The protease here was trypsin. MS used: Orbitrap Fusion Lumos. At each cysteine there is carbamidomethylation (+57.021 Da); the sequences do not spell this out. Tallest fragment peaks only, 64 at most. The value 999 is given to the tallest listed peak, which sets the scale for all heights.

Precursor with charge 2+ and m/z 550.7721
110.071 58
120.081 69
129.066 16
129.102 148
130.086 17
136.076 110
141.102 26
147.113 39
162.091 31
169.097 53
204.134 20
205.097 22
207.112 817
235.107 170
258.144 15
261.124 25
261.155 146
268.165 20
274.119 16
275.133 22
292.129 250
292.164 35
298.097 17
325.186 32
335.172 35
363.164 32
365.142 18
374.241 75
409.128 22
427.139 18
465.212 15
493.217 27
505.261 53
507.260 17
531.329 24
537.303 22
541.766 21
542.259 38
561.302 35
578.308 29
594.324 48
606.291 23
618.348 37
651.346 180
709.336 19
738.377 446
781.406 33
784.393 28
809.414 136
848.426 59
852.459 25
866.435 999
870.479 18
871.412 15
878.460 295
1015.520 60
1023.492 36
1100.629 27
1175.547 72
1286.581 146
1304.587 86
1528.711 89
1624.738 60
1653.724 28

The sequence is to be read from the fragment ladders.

Precursor (2+) at m/z 550.7721: neutral mass 1099.530 Da.

y series, read from the C-terminus, starting from water plus a proton (19.018):
y1 147.113: +128.095 = K
y2 204.134: +57.021 = G
y3 261.155: +57.021 = G
y4 374.241: +113.086 = L/I
y5 537.303: +163.062 = Y
y6 594.324: +57.021 = G
y7 651.346: +57.022 = G
y8 738.377: +87.031 = S
y9 809.414: +71.037 = A
y10 866.435: +57.021 = G
Step from the last y ion to MH+: 234.10 = a gap that may be A + Y, or F + S, or H + P (this step gives no order)

From the N-terminus, the b series, with one proton (1.007) as its origin:
b2 235.107: +234.100 = a gap that may be A + Y, or F + S, or H + P (this step gives no order)
b3 292.129: +57.022 = G
b4 363.164: +71.035 = A

The steps fix {234.100}GASGGYLGGK, where a mass stands for residues that they leave open. L stands for leucine or isoleucine, which have the same mass.

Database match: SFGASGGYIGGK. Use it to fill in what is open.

234.100 = SF (calculated 234.100)
The whole peptide comes to 1099.530 Da, against 1099.530 measured.

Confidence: 0.99
Peak labels: imm(F) = 120.081; int. GA = 129.066; y1-18 = 129.102; y1-17 = 130.086; imm(Y) = 136.076; y1 = 147.113; y2 = 204.134; int. FG = 205.097; a2 = 207.112; b2 = 235.107; y3 = 261.155; b3-18 = 274.119; b3 = 292.129; a4 = 335.172; b4 = 363.164; int. SGGY = 365.142; y4 = 374.241; y11^2+ = 507.260; y5 = 537.303; parent-18^2+ = 541.766; parent-17^2+ = 542.259; y6 = 594.324; y7 = 651.346; y8 = 738.377; y9 = 809.414; y10-18 = 848.426; y10 = 866.435